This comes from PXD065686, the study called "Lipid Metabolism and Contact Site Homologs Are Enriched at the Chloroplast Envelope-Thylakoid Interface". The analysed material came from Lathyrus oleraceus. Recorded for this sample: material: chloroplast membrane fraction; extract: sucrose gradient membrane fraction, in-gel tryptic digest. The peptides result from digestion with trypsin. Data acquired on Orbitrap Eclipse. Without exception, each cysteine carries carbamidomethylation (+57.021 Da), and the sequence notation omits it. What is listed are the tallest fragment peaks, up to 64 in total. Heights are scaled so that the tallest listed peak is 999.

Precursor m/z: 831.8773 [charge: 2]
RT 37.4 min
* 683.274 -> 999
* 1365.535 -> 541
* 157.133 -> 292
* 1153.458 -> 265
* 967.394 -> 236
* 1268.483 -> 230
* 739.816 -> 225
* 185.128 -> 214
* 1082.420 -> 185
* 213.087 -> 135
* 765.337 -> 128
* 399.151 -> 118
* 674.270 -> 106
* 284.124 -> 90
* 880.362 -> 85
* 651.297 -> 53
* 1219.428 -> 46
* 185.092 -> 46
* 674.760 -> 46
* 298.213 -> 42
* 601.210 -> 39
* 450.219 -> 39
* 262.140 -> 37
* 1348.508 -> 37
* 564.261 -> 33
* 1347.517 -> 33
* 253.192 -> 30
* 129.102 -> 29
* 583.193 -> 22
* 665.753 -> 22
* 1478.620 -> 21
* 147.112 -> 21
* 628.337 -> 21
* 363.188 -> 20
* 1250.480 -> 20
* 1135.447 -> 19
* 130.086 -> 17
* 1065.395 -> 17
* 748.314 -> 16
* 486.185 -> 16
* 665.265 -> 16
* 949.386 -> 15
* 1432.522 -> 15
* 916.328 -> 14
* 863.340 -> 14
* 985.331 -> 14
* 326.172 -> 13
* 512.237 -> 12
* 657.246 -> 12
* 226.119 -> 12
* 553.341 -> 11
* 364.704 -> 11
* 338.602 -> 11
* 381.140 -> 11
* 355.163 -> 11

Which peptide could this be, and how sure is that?
ALLPDADSDNSNSTDK (0.99)

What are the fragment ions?
129.102 (y1-H2O), 130.086 (y1-NH3), 147.112 (y1), 157.133 (a2), 185.092 (internal PD-CO), 185.128 (b2), 213.087 (internal PD), 262.140 (y2), 284.124 (internal PDA), 298.213 (b3), 326.172 (internal LPD), 363.188 (y3), 399.151 (internal PDAD), 450.219 (y4), 486.185 (internal PDADS), 564.261 (y5), 601.210 (internal PDADSD), 651.297 (y6), 674.270 (y13-H2O(2+)), 674.760 (y13-NH3(2+)), 683.274 (y13(2+)), 739.816 (y14(2+)), 748.314 (y7-NH3), 765.337 (y7), 863.340 (y8-NH3), 880.362 (y8), 949.386 (y9-H2O), 967.394 (y9), 1065.395 (y10-NH3), 1082.420 (y10), 1135.447 (y11-H2O), 1153.458 (y11), 1250.480 (y12-H2O), 1268.483 (y12), 1347.517 (y13-H2O), 1348.508 (y13-NH3), 1365.535 (y13), 1478.620 (y14)